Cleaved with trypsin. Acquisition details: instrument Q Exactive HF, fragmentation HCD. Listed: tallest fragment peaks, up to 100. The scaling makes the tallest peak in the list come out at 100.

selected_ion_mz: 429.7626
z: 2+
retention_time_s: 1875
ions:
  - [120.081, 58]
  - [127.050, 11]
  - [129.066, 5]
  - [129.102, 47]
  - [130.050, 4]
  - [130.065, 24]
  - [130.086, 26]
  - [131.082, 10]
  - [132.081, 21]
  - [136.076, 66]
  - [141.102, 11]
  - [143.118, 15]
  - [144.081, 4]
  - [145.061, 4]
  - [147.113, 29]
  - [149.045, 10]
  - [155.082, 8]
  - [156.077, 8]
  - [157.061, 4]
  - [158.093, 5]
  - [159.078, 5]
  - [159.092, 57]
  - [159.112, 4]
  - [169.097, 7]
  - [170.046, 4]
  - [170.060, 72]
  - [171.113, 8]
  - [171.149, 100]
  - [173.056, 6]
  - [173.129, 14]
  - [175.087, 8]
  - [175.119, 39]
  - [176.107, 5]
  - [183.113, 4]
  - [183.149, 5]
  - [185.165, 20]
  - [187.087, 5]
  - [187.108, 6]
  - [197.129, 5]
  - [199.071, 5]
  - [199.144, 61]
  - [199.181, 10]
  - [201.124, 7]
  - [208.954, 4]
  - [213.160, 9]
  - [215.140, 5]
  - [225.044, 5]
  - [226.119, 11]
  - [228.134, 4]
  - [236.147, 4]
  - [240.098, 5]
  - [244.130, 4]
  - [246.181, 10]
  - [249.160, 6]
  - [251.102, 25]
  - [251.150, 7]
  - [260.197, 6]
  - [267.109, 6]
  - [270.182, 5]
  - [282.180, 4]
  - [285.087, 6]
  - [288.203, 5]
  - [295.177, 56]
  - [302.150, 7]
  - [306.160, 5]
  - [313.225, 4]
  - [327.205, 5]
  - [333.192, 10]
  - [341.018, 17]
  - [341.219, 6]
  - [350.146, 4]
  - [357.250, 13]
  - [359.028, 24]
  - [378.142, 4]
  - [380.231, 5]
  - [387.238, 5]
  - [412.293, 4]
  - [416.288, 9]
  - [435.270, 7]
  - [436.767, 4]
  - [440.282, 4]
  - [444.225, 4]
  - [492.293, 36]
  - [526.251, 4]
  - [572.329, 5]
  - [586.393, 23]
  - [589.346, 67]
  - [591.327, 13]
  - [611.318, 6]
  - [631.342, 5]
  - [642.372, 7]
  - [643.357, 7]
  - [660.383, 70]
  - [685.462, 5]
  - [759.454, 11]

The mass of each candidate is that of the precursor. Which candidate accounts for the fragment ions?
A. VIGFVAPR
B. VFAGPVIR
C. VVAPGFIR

Best fit: C
How many b and y ions does each candidate match? 7 for A, 4 for B and 11 for C.

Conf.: confident
Assigned peaks: 120.081 = imm F | 158.093 = y1-NH3 | 171.149 = a2 | 175.119 = y1 | 199.144 = b2 | 226.119 = internal APG | 270.182 = b3 | 288.203 = y2 | 295.177 = y5++ | 302.150 = internal PGF | 380.231 = y7++ | 435.270 = y3 | 492.293 = y4 | 589.346 = y5 | 643.357 = y6-NH3 | 660.383 = y6 | 759.454 = y7